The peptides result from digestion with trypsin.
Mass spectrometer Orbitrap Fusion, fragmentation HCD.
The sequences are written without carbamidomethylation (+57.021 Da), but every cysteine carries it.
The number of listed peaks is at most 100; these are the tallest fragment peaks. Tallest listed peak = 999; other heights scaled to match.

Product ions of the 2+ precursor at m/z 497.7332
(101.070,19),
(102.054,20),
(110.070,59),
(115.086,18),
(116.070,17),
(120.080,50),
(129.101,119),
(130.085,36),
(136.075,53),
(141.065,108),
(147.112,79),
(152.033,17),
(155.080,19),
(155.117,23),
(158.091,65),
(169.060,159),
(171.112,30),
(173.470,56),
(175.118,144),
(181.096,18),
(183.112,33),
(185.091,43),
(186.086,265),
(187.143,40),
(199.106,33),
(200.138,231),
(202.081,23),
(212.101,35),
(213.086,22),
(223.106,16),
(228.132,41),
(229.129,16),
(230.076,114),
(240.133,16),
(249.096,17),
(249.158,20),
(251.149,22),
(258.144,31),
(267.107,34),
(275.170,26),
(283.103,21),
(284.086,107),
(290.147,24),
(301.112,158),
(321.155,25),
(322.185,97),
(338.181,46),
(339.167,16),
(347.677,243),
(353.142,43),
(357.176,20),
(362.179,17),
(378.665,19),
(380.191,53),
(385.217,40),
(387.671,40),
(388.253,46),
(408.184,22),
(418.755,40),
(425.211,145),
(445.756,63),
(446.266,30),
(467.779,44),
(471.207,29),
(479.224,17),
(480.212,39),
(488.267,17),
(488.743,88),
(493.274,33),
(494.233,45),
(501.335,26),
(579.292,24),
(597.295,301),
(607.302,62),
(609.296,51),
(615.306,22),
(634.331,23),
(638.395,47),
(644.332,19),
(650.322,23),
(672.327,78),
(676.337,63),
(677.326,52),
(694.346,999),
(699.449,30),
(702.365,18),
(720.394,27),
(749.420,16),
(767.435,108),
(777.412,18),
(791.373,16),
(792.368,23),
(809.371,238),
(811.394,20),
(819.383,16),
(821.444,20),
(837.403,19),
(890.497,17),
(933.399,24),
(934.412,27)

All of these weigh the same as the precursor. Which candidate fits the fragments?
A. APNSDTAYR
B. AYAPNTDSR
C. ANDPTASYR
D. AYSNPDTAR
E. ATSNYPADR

C

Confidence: firm, 99%
Interpreted peaks:
175.118	y(1)+
338.181	y(2)+
425.211	y(3)+
597.295	y(5)+
694.346	y(6)+
347.677	y(6)++
809.371	y(7)+
186.086	b(2)+
301.112	b(3)+
321.155	y(2)-NH3+
408.184	y(3)-NH3+
479.224	y(4)-NH3+
290.147	y(5)-H2O++
676.337	y(6)-H2O+
677.326	y(6)-NH3+
339.167	y(6)-NH3++
169.060	b(2)-NH3+
283.103	b(3)-H2O+
284.086	b(3)-NH3+
158.091	a(2)+
171.112	internal PT-CO
181.096	internal PT-H2O
185.091	internal DP-CO
199.106	internal PT
202.081	internal ND-CO
213.086	internal DP
230.076	internal ND
136.075	immonium Y
Probably mixed in: NIEHIIQK/2 at m/z 497.79, with y(1)+ 147.112, b(2)+ 228.132, y(2)+ 275.170, b(3)+ 357.176, y(3)+ 388.253, b(4)+ 494.233, y(4)+ 501.335, y(5)+ 638.395, b(6)+ 720.394, y(6)+ 767.435